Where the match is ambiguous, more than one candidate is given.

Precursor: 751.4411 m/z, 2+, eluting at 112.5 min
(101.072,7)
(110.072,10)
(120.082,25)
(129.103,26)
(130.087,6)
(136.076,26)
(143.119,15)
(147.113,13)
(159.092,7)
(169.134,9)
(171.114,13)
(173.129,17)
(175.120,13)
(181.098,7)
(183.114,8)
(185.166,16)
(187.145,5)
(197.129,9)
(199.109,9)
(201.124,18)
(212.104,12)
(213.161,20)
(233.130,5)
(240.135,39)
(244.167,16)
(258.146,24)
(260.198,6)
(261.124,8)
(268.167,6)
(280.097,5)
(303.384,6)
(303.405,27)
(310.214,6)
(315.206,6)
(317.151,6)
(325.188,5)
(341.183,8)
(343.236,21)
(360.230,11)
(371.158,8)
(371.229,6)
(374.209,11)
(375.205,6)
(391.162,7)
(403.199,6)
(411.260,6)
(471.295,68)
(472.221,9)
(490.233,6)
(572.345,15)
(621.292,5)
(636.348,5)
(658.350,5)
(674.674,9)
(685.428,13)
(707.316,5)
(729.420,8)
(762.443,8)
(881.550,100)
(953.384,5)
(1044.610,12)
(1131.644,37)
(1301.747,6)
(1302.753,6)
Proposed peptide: VTGISYPVLTPNLK - 99%
Modified residues: none
Calculated mass: 1500.8552 Da
Precursor mass error: +8.3 ppm
Bonds covered: 10 of 13
Neutral mass: 1500.868 Da
Identified fragments: y(1) +K at 147.113; y(2) +L at 260.198; y(4) +PN at 471.295; y(5) +T at 572.345; y(6) +L at 685.428; y(8) +PV at 881.550; y(9) +Y at 1044.610; y(10) +S at 1131.644; y(12) +GI at 1301.747; b(2) +VT at 201.124; b(3) +G at 258.146; b(4) +I at 371.229; y(1)-H2O at 129.103; y(1)-NH3 at 130.087; b(2)-H2O at 183.114; b(3)-H2O at 240.135; a(2) at 173.129; a(4) at 343.236; int GI-CO at 143.119; int PV-CO at 169.134; int GI at 171.114; int TP-H2O at 181.098; int VL-CO at 185.166; int PV at 197.129; int TP at 199.109; int PN at 212.104; int VL at 213.161; int YP-CO at 233.130; int YP at 261.124; int PVL at 310.214; int PNL at 325.188; int PVLT at 411.260; Imm-Y at 136.076; y(12) iso1 at 1302.753

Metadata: The sample analysed here came from Drosophila melanogaster. The digest was prepared with trypsin. Fragmented using HCD.